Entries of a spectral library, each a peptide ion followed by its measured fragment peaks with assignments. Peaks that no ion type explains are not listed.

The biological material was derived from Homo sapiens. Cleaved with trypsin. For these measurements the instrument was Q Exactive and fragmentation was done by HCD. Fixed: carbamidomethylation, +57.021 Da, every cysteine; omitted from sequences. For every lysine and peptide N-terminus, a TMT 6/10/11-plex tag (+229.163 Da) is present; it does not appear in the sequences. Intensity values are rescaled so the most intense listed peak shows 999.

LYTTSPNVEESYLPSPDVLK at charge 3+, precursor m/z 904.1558
Masse 136.076 Int. 384 (imm. Y)
Masse 157.097 Int. 45 (int SP-CO)
Masse 167.081 Int. 70 (int SP-H2O)
Masse 184.108 Int. 59 (int PN-CO)
Masse 185.092 Int. 137 (int SP)
Masse 212.103 Int. 350 (int PN)
Masse 213.087 Int. 134 (int PD)
Masse 229.118 Int. 50 (int VE)
Masse 230.170 Int. 858 (intact tag)
Masse 241.082 Int. 42 (int EE-H2O)
Masse 259.092 Int. 52 (int EE)
Masse 311.171 Int. 60 (int PNV)
Masse 312.155 Int. 172 (int PDV)
Masse 315.260 Int. 101 (a1)
Masse 343.254 Int. 193 (b1)
Masse 376.276 Int. 689 (y1)
Masse 400.758 Int. 169 (y5²⁺)
Masse 440.213 Int. 54 (int PNVE)
Masse 489.360 Int. 479 (y2)
Masse 492.800 Int. 59 (y7²⁺)
Masse 506.317 Int. 57 (b2)
Masse 588.427 Int. 328 (y3)
Masse 607.362 Int. 167 (b3)
Masse 703.452 Int. 60 (y4)
Masse 708.413 Int. 273 (b4)
Masse 767.451 Int. 46 (a5)
Masse 777.437 Int. 219 (b5-H2O)
Masse 795.445 Int. 875 (b5)
Masse 800.509 Int. 462 (y5)
Masse 887.537 Int. 119 (y6)
Masse 984.593 Int. 999 (y7)
Masse 1006.542 Int. 487 (b7)
Masse 1105.607 Int. 216 (b8)
Masse 1234.655 Int. 64 (b9)
Masse 1432.712 Int. 166 (b11-H2O)
How sure: very high

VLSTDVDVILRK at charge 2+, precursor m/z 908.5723
Masse 230.170 Int. 999 (intact tag)
Masse 301.244 Int. 418 (a1)
Masse 329.239 Int. 679 (b1)
Masse 376.276 Int. 315 (y1)
Masse 442.323 Int. 318 (b2)
Masse 515.350 Int. 61 (y2-NH3)
Masse 529.355 Int. 127 (b3)
Masse 536.357 Int. 68 (y7²⁺)
Masse 628.434 Int. 65 (y3-NH3)
Masse 630.401 Int. 27 (b4)
Masse 645.461 Int. 26 (y3)
Masse 720.937 Int. 33 (b11²⁺)
Masse 741.516 Int. 32 (y4-NH3)
Masse 744.455 Int. 33 (y11²⁺)
Masse 745.431 Int. 350 (b5)
Masse 758.544 Int. 34 (y4)
Masse 840.591 Int. 119 (y5-NH3)
Masse 844.501 Int. 31 (b6)
Masse 857.615 Int. 507 (y5)
Masse 899.562 Int. 83 (precursor-H2O²⁺)
Masse 900.058 Int. 389 (precursor-NH3²⁺)
Masse 955.616 Int. 28 (y6-NH3)
Masse 959.524 Int. 377 (b7)
Masse 972.645 Int. 64 (y6)
Masse 1054.682 Int. 69 (y7-NH3)
Masse 1058.593 Int. 106 (b8)
Masse 1071.709 Int. 346 (y7)
Masse 1169.712 Int. 53 (y8-NH3)
Masse 1171.678 Int. 93 (b9)
Masse 1186.738 Int. 76 (y8)
Masse 1284.756 Int. 24 (b10)
Masse 1287.783 Int. 118 (y9)
Masse 1357.788 Int. 28 (y10-NH3)
Masse 1374.816 Int. 258 (y10)
Masse 1440.855 Int. 31 (b11)
Masse 1470.865 Int. 33 (y11-NH3)
Masse 1487.902 Int. 363 (y11)
How sure: very high